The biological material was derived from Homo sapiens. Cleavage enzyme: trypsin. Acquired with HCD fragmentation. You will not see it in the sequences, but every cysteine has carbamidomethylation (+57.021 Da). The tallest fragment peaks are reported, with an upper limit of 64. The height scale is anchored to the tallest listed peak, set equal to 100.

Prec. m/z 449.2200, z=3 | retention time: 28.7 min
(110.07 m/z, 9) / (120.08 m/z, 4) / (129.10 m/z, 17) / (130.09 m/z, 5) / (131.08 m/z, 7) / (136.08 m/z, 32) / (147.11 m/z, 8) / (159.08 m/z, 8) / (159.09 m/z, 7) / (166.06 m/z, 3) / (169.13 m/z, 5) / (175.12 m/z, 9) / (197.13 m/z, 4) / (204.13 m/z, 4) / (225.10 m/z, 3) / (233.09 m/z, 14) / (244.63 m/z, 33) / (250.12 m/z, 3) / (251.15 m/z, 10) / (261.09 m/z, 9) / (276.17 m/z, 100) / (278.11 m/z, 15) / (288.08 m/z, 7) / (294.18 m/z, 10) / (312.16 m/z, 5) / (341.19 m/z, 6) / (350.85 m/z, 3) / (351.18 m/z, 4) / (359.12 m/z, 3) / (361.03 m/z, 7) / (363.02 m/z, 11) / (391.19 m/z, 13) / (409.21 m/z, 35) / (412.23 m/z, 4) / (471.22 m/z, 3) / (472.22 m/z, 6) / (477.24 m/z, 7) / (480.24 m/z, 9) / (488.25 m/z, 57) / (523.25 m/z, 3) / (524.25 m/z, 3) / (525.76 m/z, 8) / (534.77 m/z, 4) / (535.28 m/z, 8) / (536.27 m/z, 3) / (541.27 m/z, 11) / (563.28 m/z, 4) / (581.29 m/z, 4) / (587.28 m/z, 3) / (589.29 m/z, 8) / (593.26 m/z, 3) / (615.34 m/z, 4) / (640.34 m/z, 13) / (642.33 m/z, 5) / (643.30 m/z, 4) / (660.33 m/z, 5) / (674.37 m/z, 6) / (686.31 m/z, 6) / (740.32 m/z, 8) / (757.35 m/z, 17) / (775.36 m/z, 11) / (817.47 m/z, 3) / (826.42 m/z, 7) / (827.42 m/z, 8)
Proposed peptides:
1) YNPPVDATPDTR | 0.99
Mods: none
Matched intensity: 65%
Protein's organism: Homo sapiens
Measured neutral mass: 1344.638 Da
Order not shown by the fragments: Y1-N2
Identified fragments: 136.08 is immonium Y, 169.13 is internal PV-CO, 175.12 is y1, 197.13 is internal PV, 244.63 is y4 2+, 250.12 is a2, 261.09 is b2-NH3, 276.17 is y2, 278.11 is b2, 294.18 is internal PPV, 312.16 is internal PVD, 391.19 is y3, 409.21 is internal PPVD, 471.22 is y4-NH3, 472.22 is b4, 477.24 is y9-H2O 2+, 480.24 is internal PPVDA, 488.25 is y4, 525.76 is y10-H2O 2+, 534.77 is y10 2+, 581.29 is internal PPVDAT, 589.29 is y5, 643.30 is y6-NH3, 660.33 is y6, 686.31 is b6, 740.32 is b7-NH3, 757.35 is b7, 775.36 is y7